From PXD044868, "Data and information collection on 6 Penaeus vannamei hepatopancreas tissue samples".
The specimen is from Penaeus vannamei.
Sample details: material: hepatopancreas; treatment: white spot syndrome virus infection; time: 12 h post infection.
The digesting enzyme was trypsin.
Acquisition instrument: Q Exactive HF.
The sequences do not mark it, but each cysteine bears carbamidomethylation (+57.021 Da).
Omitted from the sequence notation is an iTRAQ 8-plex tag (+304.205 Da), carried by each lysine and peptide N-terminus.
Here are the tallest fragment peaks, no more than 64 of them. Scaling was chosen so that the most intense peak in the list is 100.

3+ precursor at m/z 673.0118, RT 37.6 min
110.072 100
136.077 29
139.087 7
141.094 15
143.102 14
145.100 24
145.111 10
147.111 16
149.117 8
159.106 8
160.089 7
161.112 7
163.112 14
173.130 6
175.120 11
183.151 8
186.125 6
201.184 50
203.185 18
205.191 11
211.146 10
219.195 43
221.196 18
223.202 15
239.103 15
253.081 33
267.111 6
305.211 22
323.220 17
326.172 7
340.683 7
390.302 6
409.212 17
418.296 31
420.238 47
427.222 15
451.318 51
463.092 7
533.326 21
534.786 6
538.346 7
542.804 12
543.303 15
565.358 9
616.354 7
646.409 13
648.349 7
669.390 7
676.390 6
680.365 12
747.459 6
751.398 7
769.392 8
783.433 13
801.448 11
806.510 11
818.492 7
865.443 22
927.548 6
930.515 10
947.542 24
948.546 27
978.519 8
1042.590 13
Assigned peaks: -
Candidates: unknown